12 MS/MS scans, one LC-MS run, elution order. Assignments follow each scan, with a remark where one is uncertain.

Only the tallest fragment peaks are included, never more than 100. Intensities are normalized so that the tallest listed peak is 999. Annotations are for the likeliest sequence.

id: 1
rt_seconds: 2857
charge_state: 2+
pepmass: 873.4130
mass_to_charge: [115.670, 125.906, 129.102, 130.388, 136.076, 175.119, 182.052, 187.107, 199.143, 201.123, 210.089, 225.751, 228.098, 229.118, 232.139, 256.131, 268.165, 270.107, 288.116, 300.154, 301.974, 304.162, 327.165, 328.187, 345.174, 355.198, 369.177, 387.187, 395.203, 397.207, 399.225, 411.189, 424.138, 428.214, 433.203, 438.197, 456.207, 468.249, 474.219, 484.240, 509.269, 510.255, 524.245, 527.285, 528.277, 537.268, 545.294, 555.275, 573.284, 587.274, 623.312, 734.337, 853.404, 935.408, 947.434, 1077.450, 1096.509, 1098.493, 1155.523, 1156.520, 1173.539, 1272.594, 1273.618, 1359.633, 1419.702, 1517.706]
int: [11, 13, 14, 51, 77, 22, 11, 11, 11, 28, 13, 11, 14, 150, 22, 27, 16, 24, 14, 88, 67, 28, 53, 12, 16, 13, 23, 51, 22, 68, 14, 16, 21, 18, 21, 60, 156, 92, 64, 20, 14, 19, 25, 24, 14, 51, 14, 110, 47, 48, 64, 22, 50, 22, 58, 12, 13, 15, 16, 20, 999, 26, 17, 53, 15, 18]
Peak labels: 175.119 is y1, 187.107 is SV internal, 201.123 is a2, 229.118 is b2, 270.107 is EAS-H2O internal, 288.116 is EAS internal, 300.154 is b3, 304.162 is y2, 345.174 is ASSV internal, 369.177 is b4-H2O, 387.187 is b4, 433.203 is y3, 456.207 is b5-H2O, 474.219 is b5, 528.277 is y4-H2O, 545.294 is a6, 555.275 is b6-H2O, 573.284 is b6, 587.274 is y10++, 947.434 is y8, 1155.523 is y10-H2O, 1156.520 is y10-NH3, 1173.539 is y10, 1272.594 is y11, 1359.633 is y12, 1517.706 is y14
Plausible peptides:
#1 VEASSVPEGENTIEER (prob. 99%)
Mods: none; Elemental formula: C71H116N20O31; Monoisotopic mass: 1744.8115 Da

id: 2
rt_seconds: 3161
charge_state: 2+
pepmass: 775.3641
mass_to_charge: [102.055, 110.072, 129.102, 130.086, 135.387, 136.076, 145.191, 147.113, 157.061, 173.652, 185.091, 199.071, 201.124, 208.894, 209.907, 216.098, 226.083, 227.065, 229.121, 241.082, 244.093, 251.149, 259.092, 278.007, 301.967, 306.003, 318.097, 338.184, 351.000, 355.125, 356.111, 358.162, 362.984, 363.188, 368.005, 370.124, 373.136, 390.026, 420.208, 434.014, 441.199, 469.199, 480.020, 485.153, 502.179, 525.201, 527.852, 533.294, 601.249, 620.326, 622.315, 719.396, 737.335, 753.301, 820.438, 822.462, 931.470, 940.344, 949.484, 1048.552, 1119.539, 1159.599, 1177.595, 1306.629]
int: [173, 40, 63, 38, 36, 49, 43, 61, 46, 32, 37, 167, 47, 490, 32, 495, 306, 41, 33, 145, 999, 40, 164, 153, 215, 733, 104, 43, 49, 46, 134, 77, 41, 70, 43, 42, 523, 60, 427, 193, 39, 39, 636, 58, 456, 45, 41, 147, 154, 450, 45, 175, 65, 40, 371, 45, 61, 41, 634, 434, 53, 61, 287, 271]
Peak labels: 102.055 is immonium E, 129.102 is y1-H2O, 130.086 is y1-NH3, 147.113 is y1, 201.124 is TV internal, 216.098 is a2, 226.083 is b2-H2O, 227.065 is b2-NH3, 229.121 is EV internal, 241.082 is EE-H2O internal, 244.093 is b2, 259.092 is EE internal, 355.125 is b3-H2O, 356.111 is b3-NH3, 358.162 is EEV internal, 363.188 is y3, 373.136 is b3, 420.208 is y4, 485.153 is b4-NH3, 502.179 is b4, 533.294 is y5, 601.249 is b5, 620.326 is y6, 719.396 is y7, 820.438 is y8, 931.470 is y9-H2O, 949.484 is y9, 1048.552 is y10, 1159.599 is y11-H2O, 1177.595 is y11, 1306.629 is y12
Plausible peptides:
#1 NEEEVETVSIGSEK (prob. 99%)
Mods: none; Elemental formula: C63H104N16O29; Monoisotopic mass: 1548.7155 Da

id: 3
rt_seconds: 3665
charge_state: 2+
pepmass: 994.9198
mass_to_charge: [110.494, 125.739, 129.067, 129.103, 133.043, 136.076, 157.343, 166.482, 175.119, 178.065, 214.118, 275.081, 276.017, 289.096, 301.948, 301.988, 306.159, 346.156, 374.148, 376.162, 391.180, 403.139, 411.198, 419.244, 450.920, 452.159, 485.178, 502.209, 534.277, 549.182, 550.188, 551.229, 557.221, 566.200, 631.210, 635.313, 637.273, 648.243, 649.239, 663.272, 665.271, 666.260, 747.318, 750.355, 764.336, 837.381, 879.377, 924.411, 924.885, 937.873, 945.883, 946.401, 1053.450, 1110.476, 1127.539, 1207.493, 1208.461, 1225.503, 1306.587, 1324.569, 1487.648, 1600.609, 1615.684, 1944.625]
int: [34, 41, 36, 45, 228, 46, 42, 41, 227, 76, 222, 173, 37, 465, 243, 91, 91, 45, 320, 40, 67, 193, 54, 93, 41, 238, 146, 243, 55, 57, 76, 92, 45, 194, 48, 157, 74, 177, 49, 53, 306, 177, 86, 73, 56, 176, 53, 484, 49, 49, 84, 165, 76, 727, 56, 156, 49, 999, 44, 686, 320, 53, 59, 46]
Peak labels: 133.043 is immonium C(cam), 136.076 is immonium Y, 175.119 is y1, 214.118 is b2, 275.081 is NC[Carbamidomethyl] internal, 289.096 is C[Carbamidomethyl]Q internal, 306.159 is y2, 346.156 is a3, 374.148 is b3, 403.139 is NC[Carbamidomethyl]Q internal, 419.244 is y3, 452.159 is C[Carbamidomethyl]QY internal, 485.178 is b4-NH3, 502.209 is b4, 534.277 is y4, 551.229 is C[Carbamidomethyl]QYV internal, 566.200 is NC[Carbamidomethyl]QY internal, 635.313 is y5, 637.273 is a5, 648.243 is b5-NH3, 665.271 is b5, 747.318 is b6-NH3, 750.355 is y6, 764.336 is b6, 837.381 is y7, 879.377 is b7, 924.411 is y8, 1053.450 is y9, 1110.476 is y10, 1207.493 is y11-H2O, 1208.461 is y11-NH3, 1225.503 is y11, 1324.569 is y12, 1487.648 is y13, 1615.684 is y14
Plausible peptides:
#1 VNC[Carbamidomethyl]QYVDGESSDTDLMR (prob. 99%)
Mods: carbamidomethylation on C3; Elemental formula: C79H125N23O33S2; Monoisotopic mass: 1987.8252 Da

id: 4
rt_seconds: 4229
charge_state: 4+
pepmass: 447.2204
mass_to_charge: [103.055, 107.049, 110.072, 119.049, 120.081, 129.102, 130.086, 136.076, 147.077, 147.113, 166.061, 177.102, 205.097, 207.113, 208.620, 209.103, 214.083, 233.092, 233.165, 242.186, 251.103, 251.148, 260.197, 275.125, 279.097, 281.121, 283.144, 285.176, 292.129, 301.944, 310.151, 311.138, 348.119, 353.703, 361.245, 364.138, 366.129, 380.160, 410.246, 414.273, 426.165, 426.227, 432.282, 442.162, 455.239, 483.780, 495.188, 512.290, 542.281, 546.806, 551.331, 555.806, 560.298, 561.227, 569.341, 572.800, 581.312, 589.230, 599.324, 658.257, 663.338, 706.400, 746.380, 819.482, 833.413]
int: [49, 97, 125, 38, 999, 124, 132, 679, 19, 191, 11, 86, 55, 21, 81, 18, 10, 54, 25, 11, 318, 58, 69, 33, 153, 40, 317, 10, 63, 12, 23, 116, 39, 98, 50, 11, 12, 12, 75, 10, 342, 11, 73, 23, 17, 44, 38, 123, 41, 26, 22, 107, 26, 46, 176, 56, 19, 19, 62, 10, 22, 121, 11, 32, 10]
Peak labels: 110.072 is immonium H, 120.081 is immonium F, 129.102 is y1-H2O, 130.086 is y1-NH3, 136.076 is immonium Y, 147.113 is y1, 177.102 is GF-CO internal, 205.097 is GF internal, 209.103 is HA internal, 233.092 is YS-H2O internal, 242.186 is y2-H2O, 251.103 is YS internal, 260.197 is y2, 275.125 is HH internal, 279.097 is YD internal, 283.144 is a2, 285.176 is y5++, 292.129 is SGF internal, 310.151 is HAT internal, 311.138 is b2, 348.119 is DYS-H2O internal, 353.703 is y6++, 361.245 is y3, 366.129 is DYS internal, 410.246 is y7++, 414.273 is y4-H2O, 426.165 is b3, 432.282 is y4, 442.162 is YDY internal, 455.239 is GFLH internal, 483.780 is y8++, 512.290 is y9++, 546.806 is y10-H2O++, 551.331 is y5-H2O, 555.806 is y10++, 569.341 is y5, 589.230 is b4, 599.324 is y11++, 658.257 is b5-H2O, 706.400 is y6, 819.482 is y7
Plausible peptides:
#1 FYDYSSGFLHHATIK (prob. 99%)
Mods: none; Elemental formula: C85H116N20O23; Monoisotopic mass: 1784.8522 Da

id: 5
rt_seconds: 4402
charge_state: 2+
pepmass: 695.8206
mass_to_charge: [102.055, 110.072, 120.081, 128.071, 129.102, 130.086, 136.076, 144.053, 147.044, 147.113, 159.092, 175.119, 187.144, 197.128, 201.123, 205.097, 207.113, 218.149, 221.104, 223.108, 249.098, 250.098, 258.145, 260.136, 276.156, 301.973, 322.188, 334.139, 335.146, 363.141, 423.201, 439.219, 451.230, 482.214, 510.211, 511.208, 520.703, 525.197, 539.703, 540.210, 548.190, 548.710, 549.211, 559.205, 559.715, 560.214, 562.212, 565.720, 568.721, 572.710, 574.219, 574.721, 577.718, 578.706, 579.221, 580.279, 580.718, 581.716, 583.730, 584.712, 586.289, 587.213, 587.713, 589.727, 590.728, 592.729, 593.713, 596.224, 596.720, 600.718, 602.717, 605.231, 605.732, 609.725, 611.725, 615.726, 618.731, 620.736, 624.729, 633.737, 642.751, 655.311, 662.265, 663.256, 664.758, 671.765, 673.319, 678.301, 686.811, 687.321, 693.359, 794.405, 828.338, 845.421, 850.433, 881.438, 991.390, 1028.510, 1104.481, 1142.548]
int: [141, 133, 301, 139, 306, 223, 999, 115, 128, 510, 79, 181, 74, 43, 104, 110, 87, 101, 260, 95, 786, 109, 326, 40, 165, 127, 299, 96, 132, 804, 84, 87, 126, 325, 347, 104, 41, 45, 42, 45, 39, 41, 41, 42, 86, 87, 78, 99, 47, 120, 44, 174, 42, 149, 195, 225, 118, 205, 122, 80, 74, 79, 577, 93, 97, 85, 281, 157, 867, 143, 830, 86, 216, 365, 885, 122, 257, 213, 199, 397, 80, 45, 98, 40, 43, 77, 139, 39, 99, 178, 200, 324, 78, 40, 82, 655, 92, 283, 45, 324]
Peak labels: 102.055 is immonium E, 110.072 is immonium H, 120.081 is immonium F, 175.119 is y1, 221.104 is a2, 249.098 is b2, 322.188 is y2, 335.146 is a3, 363.141 is b3, 451.230 is y3, 482.214 is a4, 510.211 is b4, 580.279 is y4, 686.811 is precursor-H2O++, 693.359 is y5, 794.405 is y6, 881.438 is y7, 1028.510 is y8, 1142.548 is y9
Plausible peptides:
#1 [Gln->pyro-Glu]-QHNFSTIEEFR (prob. 99%)
Mods: cyclisation to pyroglutamate on the N-terminus; Elemental formula: C62H87N17O20; Monoisotopic mass: 1389.6313 Da

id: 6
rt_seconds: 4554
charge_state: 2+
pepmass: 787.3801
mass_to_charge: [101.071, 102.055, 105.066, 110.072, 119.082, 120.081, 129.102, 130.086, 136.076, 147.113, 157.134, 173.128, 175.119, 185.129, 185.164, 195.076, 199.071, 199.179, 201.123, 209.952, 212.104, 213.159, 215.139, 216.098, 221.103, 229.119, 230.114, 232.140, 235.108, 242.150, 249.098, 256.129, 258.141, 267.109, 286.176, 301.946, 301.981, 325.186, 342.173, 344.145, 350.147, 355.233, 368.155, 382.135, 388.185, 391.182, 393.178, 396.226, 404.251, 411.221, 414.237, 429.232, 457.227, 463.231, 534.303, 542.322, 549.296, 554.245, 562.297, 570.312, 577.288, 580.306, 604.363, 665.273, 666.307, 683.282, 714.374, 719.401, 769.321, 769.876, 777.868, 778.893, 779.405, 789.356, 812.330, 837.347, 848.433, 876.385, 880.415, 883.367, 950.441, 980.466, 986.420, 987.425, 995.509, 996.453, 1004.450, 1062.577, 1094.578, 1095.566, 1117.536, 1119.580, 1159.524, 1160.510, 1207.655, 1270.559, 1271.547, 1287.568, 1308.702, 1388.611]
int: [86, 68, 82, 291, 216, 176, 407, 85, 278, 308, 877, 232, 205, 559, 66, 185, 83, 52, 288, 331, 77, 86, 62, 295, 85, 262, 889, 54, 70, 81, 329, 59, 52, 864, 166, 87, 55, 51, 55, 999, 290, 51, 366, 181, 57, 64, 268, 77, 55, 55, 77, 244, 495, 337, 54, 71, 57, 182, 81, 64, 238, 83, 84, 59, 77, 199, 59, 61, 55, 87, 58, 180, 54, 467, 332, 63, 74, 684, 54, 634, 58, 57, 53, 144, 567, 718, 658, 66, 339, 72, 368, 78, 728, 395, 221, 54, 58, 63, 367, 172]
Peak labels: 101.071 is immonium Q, 102.055 is immonium E, 175.119 is y1, 201.123 is a2, 229.119 is b2, 344.145 is b3, 355.233 is LLQ internal, 429.232 is a4, 457.227 is b4, 542.322 is a5, 570.312 is b5, 577.288 is y4, 789.356 is y6, 876.385 is y7, 980.466 is b9-NH3, 986.420 is y8-H2O, 987.425 is y8-NH3, 1004.450 is y8, 1117.536 is y9
Plausible peptides:
#1 IDDLLQSPDC[Carbamidomethyl]LER (prob. 99%)
Mods: carbamidomethylation on C10; Elemental formula: C65H108N18O25S; Monoisotopic mass: 1572.7454 Da
Probable co-eluting peptide: EHTLVFEDSISGIK (2+), giving 147.113 is y1, 267.109 is b2, 368.155 is b3, 404.251 is y4, 580.306 is b5, 604.363 is y6, 848.433 is y8, 995.509 is y9, 1094.578 is y10, 1207.655 is y11, 1308.702 is y12

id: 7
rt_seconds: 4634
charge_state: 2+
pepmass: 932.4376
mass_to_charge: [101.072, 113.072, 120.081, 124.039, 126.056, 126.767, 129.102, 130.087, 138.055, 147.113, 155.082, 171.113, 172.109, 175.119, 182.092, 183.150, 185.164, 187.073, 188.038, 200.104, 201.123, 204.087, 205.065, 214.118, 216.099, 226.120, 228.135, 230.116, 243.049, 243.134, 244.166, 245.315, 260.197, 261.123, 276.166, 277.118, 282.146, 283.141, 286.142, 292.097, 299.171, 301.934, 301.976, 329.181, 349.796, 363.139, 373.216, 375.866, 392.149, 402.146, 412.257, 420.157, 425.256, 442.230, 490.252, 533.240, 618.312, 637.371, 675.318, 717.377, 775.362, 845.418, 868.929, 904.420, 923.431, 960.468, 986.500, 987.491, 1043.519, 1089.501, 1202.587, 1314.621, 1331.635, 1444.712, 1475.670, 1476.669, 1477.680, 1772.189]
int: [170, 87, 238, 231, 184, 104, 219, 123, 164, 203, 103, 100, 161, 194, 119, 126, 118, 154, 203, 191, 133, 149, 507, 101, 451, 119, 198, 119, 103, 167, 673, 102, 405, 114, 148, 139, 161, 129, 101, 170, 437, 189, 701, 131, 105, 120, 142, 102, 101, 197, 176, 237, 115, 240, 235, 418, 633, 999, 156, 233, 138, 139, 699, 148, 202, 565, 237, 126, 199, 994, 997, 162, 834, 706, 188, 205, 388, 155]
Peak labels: 101.072 is immonium Q, 129.102 is y1-H2O, 130.087 is y1-NH3, 147.113 is y1, 205.065 is b2, 216.099 is SQ internal, 228.135 is QV internal, 243.134 is LE internal, 260.197 is y2, 292.097 is b3, 329.181 is SQL internal, 402.146 is b4-H2O, 420.157 is b4, 490.252 is y4, 533.240 is b5, 618.312 is y5, 717.377 is y6, 775.362 is b7, 904.420 is b8, 923.431 is precursor-H2O++, 960.468 is y8, 1089.501 is y9, 1202.587 is y10, 1314.621 is y11-NH3, 1331.635 is y11, 1444.712 is y12
Plausible peptides:
#1 GM[Oxidation]SQLELEDQVQDDLK (prob. 99%)
Mods: oxidation on M2; Elemental formula: C76H126N20O32S; Monoisotopic mass: 1862.8568 Da

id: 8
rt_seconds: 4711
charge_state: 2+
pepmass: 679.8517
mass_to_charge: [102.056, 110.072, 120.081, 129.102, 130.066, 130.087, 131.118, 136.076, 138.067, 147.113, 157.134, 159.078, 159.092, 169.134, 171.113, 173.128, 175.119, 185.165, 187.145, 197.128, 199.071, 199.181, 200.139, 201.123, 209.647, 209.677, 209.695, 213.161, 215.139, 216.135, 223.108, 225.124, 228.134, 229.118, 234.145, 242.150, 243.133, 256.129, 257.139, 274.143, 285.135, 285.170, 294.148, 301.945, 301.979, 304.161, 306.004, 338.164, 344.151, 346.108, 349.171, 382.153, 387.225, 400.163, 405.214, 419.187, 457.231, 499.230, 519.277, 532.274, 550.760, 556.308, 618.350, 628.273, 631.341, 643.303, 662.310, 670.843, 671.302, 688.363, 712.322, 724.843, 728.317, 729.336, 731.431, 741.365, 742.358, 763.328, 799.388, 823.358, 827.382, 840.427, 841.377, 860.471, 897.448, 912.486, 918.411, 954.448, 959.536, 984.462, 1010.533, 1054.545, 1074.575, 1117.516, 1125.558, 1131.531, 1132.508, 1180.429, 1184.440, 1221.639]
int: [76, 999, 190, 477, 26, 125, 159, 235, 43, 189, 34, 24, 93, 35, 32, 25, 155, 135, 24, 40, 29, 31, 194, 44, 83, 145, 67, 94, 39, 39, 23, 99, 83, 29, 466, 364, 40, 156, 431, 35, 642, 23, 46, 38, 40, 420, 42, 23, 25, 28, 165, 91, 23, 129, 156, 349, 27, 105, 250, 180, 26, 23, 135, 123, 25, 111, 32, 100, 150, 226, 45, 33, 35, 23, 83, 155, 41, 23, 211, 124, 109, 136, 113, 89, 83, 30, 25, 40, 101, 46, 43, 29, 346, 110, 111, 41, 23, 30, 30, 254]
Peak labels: 102.056 is immonium E, 110.072 is immonium H, 120.081 is immonium F, 129.102 is y1-H2O, 130.087 is y1-NH3, 147.113 is y1, 171.113 is GL internal, 185.165 is LV-CO internal, 201.123 is VE-CO internal, 213.161 is LV internal, 215.139 is EL-CO internal, 216.135 is y2-H2O, 225.124 is EL-H2O internal, 229.118 is VE internal, 234.145 is y2, 243.133 is EL internal, 257.139 is a2, 285.135 is b2, 349.171 is y3, 382.153 is b3-H2O, 400.163 is b3, 457.231 is DVEL internal, 499.230 is b4, 519.277 is y5, 618.350 is y6, 628.273 is b5, 670.843 is precursor-H2O++, 731.431 is y7, 840.427 is b7, 860.471 is y8, 897.448 is b8, 959.536 is y9, 1010.533 is b9, 1074.575 is y10, 1125.558 is b10, 1221.639 is y11
Plausible peptides:
#1 HFDVELVGLDSK (prob. 99%)
Mods: none; Elemental formula: C61H95N15O20; Monoisotopic mass: 1357.6878 Da

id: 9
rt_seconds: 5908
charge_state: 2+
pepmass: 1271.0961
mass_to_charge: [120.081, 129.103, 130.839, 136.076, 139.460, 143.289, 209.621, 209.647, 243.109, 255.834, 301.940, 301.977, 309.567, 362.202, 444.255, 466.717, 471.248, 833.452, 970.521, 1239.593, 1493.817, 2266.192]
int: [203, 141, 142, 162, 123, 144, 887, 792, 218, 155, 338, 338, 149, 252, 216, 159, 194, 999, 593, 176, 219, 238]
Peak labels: 120.081 is immonium F, 129.103 is y1-H2O, 136.076 is immonium Y, 362.202 is y4, 471.248 is b4, 833.452 is y8, 970.521 is y9
Plausible peptides:
#1 DLIEMEM[Oxidation]DYINTSHPNFIGGTK (prob. 35%)
#2 DLIEM[Oxidation]EMDYINTSHPNFIGGTK (prob. 25%)
#3 another sequence or form (prob. 40%)
These differ only in where the modification sits.

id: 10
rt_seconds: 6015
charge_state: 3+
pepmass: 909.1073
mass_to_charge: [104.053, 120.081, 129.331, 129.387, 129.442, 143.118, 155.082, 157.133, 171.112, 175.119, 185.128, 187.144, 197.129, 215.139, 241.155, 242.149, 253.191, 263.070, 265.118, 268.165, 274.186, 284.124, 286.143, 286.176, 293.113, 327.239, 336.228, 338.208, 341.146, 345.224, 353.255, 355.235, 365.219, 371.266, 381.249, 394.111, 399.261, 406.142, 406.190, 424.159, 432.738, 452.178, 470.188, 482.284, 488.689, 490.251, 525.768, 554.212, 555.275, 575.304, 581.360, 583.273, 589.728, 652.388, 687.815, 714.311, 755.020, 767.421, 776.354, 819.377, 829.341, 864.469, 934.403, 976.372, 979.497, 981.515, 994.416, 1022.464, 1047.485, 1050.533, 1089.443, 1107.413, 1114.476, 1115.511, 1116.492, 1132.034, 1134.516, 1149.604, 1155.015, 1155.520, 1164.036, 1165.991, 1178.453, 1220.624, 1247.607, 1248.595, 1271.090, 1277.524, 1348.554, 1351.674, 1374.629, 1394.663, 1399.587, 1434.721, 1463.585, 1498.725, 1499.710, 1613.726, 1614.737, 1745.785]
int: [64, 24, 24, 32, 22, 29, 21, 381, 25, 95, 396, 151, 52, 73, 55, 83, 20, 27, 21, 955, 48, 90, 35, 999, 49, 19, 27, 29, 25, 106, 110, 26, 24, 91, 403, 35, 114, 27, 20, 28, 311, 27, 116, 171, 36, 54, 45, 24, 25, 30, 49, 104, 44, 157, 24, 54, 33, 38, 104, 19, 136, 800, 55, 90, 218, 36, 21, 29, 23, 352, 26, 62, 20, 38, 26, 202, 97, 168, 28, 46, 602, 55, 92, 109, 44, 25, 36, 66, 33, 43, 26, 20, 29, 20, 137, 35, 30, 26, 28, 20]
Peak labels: 104.053 is immonium M, 143.118 is AV-CO internal, 155.082 is PG internal, 157.133 is a2, 171.112 is AV internal, 175.119 is y1, 185.128 is b2, 187.144 is IT-CO internal, 197.129 is IT-H2O internal, 215.139 is IT internal, 242.149 is AVA internal, 263.070 is DM[Oxidation] internal, 268.165 is b3-H2O, 274.186 is y2, 284.124 is PGE internal, 286.176 is b3, 341.146 is PGEG internal, 345.224 is y3, 371.266 is a4, 381.249 is b4-H2O, 394.111 is MDM[Oxidation] internal, 399.261 is b4, 432.738 is y8++, 470.188 is PGEGE internal, 482.284 is y4, 490.251 is y9++, 525.768 is y10++, 575.304 is y11++, 581.360 is y5, 583.273 is PGEGEI internal, 652.388 is y6, 767.421 is y7, 864.469 is y8, 979.497 is y9, 981.515 is b10, 1022.464 is y19++, 1050.533 is y10, 1115.511 is y21++, 1132.034 is y22-CH4SO++, 1149.604 is y11, 1155.015 is y22-H2O++, 1155.520 is y22-NH3++, 1164.036 is y22++, 1220.624 is y12, 1271.090 is y24++, 1351.674 is y13, 1374.629 is b13, 1434.721 is y14-CH4SO, 1498.725 is y14, 1613.726 is y15, 1614.737 is y15 M+1
Plausible peptides:
#1 AITLPGEGEIMDM[Oxidation]MAVADPDAVHAVR (prob. 90%)
#2 AITLPGEGEIM[Oxidation]DMMAVADPDAVHAVR (prob. 5%)
These differ only in where the modification sits.
Mods: oxidation on M13; Elemental formula: C115H189N31O39S3; Monoisotopic mass: 2724.2921 Da

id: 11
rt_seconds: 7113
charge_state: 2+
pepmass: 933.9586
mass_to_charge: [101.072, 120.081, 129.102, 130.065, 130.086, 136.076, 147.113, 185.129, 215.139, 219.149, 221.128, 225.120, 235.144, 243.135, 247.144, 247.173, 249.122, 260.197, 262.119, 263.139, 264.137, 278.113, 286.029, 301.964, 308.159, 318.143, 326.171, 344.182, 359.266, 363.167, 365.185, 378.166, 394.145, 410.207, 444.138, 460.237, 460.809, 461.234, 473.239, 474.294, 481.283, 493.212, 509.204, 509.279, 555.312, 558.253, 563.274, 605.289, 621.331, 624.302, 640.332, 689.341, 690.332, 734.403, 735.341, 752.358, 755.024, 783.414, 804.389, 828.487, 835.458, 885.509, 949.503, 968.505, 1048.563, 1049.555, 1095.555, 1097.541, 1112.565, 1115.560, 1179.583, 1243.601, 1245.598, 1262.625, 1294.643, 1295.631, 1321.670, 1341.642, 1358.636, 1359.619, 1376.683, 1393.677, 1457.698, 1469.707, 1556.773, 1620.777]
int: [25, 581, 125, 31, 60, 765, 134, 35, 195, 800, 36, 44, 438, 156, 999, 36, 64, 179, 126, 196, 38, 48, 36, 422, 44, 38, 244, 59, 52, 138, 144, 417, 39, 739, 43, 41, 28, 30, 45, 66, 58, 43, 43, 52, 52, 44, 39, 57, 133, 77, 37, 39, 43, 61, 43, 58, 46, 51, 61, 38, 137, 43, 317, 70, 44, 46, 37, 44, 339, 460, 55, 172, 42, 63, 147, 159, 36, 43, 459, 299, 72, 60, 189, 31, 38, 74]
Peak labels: 120.081 is immonium F, 129.102 is y1-H2O, 130.086 is y1-NH3, 136.076 is immonium Y, 147.113 is y1, 215.139 is TL internal, 219.149 is a2, 235.144 is VY-CO internal, 247.144 is b2, 260.197 is y2, 263.139 is VY internal, 278.113 is YN internal, 359.266 is y3, 378.166 is YVD internal, 410.207 is b3, 474.294 is y4, 481.283 is a4, 509.204 is YVDM internal, 509.279 is b4, 621.331 is y5, 624.302 is b5, 734.403 is y6, 835.458 is y7, 885.509 is y8-CH4SO, 949.503 is y8, 1048.563 is y9-CH4SO, 1095.555 is y9-NH3, 1112.565 is y9, 1243.601 is y10, 1294.643 is y11-CH4SO, 1358.636 is y11, 1457.698 is y12, 1556.773 is y13-CH4SO, 1620.777 is y13
Plausible peptides:
#1 FVYVDMYNTLM[Oxidation]DVIK (prob. 99%)
Mods: oxidation on M11; Elemental formula: C86H131N17O25S2; Monoisotopic mass: 1865.8943 Da

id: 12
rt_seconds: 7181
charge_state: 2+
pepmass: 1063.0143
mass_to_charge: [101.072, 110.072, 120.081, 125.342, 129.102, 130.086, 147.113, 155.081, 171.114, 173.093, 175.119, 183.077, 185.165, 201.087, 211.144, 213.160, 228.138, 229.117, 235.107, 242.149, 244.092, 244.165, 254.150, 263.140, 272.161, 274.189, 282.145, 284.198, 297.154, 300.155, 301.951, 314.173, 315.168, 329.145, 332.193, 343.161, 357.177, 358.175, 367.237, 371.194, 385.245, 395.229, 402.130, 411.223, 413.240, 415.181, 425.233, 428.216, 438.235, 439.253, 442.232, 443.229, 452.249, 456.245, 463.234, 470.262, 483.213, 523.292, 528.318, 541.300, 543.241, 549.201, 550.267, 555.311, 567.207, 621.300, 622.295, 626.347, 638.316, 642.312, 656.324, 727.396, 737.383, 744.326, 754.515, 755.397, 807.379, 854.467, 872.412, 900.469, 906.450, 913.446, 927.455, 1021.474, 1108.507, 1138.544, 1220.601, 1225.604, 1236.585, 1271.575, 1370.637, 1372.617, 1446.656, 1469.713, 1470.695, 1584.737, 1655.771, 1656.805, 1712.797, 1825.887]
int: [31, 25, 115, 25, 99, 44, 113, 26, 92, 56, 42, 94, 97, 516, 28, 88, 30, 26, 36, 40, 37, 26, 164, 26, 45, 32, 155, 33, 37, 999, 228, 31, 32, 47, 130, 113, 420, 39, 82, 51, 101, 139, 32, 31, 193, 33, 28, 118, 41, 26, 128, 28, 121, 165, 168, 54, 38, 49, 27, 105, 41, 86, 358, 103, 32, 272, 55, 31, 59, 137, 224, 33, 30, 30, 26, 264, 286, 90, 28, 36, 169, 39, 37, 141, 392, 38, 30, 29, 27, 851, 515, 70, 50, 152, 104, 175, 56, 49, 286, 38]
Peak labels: 101.072 is immonium Q, 129.102 is y1-H2O, 130.086 is y1-NH3, 147.113 is y1, 171.114 is AV internal, 173.093 is a2, 183.077 is b2-H2O, 185.165 is VI-CO internal, 201.087 is b2, 213.160 is VI internal, 242.149 is IGA internal, 244.092 is GAD internal, 263.140 is VY internal, 272.161 is a3, 282.145 is b3-H2O, 284.198 is AVI internal, 300.155 is b3, 314.173 is DVV internal, 315.168 is y3-NH3, 332.193 is y3, 343.161 is GADV internal, 357.177 is IGAD internal, 385.245 is a4, 395.229 is b4-H2O, 413.240 is b4, 452.249 is b5-H2O, 463.234 is y4, 470.262 is b5, 523.292 is b6-H2O, 541.300 is b6, 550.267 is y5, 621.300 is y6, 638.316 is b7-H2O, 656.324 is b7, 727.396 is a8, 737.383 is b8-H2O, 755.397 is b8, 807.379 is y7, 854.467 is b9, 906.450 is y8, 913.446 is y17++, 1021.474 is y9, 1108.507 is y10, 1271.575 is y11, 1370.637 is y12, 1469.713 is y13, 1584.737 is y14, 1655.771 is y15, 1712.797 is y16, 1825.887 is y17
Plausible peptides:
#1 EAVIGADVVYSDVWASMGQK (prob. 99%)
Mods: none; Elemental formula: C94H145N23O31S; Monoisotopic mass: 2124.0198 Da

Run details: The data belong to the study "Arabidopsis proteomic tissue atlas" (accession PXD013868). Species: Arabidopsis thaliana. Experimental condition: strain: Columbia-0; genotype: wild type. Proteolytic enzyme: trypsin. Precursors were fragmented using HCD; instrument: Q Exactive HF.